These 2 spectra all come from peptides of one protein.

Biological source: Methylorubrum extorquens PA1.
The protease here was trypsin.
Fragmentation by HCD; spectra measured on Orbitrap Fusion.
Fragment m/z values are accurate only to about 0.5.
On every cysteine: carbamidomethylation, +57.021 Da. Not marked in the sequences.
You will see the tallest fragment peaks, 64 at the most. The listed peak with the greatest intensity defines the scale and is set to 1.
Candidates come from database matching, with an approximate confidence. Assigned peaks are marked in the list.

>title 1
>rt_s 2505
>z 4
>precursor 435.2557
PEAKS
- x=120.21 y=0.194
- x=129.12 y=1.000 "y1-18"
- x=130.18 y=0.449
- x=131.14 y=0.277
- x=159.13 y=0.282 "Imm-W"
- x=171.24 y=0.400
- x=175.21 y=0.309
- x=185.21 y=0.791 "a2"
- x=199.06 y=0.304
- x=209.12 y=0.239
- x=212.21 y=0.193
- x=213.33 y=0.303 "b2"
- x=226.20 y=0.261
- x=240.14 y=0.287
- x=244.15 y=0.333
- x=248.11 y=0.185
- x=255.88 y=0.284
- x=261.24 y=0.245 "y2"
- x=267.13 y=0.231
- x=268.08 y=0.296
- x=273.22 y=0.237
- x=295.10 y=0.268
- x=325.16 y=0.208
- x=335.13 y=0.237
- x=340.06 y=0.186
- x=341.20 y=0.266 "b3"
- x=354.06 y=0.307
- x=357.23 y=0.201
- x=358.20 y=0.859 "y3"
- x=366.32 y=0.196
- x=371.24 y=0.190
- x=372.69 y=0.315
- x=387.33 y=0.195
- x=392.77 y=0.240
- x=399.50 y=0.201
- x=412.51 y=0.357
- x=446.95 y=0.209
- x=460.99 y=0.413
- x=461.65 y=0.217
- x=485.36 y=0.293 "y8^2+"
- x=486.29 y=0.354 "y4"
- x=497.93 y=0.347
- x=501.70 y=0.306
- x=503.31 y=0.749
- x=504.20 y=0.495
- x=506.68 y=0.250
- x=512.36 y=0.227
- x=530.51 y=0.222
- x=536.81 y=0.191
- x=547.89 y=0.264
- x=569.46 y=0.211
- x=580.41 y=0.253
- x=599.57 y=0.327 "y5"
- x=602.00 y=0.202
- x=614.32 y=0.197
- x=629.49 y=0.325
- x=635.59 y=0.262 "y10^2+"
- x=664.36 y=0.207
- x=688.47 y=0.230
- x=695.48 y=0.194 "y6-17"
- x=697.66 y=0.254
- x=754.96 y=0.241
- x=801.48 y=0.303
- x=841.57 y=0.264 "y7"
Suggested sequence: VIQKNWQELIKPNK, very high

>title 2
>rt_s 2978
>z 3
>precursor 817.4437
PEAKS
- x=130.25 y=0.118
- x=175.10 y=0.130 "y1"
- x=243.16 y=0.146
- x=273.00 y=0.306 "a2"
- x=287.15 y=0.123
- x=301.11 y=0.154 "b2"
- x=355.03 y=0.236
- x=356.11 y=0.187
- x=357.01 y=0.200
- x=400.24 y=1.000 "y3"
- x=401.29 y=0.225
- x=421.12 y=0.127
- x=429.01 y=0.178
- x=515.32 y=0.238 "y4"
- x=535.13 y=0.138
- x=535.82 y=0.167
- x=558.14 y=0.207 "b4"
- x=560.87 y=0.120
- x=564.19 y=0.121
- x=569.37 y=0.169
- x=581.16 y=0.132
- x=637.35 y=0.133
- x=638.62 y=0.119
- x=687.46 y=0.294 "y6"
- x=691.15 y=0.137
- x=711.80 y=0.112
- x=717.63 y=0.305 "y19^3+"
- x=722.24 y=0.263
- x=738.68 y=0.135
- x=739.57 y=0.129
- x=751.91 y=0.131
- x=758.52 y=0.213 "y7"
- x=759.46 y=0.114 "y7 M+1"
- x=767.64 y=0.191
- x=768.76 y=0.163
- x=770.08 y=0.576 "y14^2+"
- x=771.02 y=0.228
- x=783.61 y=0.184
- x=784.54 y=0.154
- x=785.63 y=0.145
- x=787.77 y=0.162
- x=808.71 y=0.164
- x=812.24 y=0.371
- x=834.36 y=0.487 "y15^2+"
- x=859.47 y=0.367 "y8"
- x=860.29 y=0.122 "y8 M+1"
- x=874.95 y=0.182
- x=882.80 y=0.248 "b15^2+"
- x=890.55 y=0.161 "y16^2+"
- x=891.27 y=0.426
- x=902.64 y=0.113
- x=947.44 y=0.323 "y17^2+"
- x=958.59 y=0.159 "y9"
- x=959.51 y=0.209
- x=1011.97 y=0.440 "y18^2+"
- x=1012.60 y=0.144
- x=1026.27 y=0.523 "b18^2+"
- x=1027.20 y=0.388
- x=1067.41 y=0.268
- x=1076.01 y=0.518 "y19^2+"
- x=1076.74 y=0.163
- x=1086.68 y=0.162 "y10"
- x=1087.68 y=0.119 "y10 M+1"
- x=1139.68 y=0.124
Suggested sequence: NWQELIKPNKLQVTAGDDPKR, very high

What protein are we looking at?
DNA-directed RNA polymerase subunit alpha (rpoA, B7L0S5).

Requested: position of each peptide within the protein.
VIQKNWQELIKPNK (2-15), NWQELIKPNKLQVTAGDDPKR (6-26).

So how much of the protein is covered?
A total of 25 of 339 residues (7%).